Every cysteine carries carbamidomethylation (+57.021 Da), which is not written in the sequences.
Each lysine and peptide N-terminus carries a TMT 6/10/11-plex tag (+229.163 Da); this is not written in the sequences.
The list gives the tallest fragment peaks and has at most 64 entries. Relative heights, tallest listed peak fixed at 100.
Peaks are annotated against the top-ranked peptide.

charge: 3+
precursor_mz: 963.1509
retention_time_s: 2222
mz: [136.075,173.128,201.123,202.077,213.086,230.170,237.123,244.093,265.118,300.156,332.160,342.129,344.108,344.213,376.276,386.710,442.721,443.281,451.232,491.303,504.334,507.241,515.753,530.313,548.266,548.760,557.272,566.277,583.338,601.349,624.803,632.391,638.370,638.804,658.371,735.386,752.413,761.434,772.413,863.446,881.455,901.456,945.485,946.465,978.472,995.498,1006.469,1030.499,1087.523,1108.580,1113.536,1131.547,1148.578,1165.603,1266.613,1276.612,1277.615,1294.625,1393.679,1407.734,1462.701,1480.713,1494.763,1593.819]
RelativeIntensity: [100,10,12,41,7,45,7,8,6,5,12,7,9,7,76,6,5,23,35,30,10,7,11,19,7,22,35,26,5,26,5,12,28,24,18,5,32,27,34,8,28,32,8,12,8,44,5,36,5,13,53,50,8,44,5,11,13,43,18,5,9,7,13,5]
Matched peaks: [(376.28, "y1 +K"), (491.30, "y2 +D"), (638.37, "y3 +F"), (752.41, "y4 +N"), (881.46, "y5 +E"), (995.50, "y6 +N"), (1108.58, "y7 +L"), (1165.60, "y8 +G"), (1407.73, "y10 +LE"), (1494.76, "y11 +S"), (344.21, "b1 +N"), (443.28, "b2 +V"), (530.31, "b3 +S"), (601.35, "b4 +A"), (658.37, "b5 +G"), (772.41, "b6 +N"), (901.46, "b7 +E"), (1030.50, "b8 +E"), (1131.55, "b9 +T"), (1393.68, "b11 +YV"), (1480.71, "b12 +S"), (735.39, "y4-NH3"), (863.45, "y5-H2O"), (978.47, "y6-NH3"), (1148.58, "y8-NH3"), (1277.62, "y9-NH3"), (583.34, "b4-H2O"), (1113.54, "b9-H2O"), (1462.70, "b12-H2O"), (173.13, "internal SL-CO"), (201.12, "internal SL"), (237.12, "internal TY-CO"), (244.09, "internal NE"), (265.12, "internal TY"), (300.16, "internal LEG"), (136.08, "Imm-Y"), (230.17, "cleaved tag")]
Proposed peptide: NVSAGNEETYVSLEGLNENFDK
Certainty: high
Other possibilities: nothing close
PTMs: only the fixed ones
Calculated mass: 2886.4289 Da
Error: +0.7 ppm
Bonds covered: 19 of 21
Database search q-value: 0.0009
Measured neutral mass: 2886.431 Da
Cleavage: one end was not made by the enzyme
Residues whose order the peaks leave open: Y10-V11, L13-E14

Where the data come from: Organism(s): Chryseobacterium sp. P567. The proteins were cleaved with trypsin. MS instrument: Orbitrap Exploris 480 | fragmentation: HCD.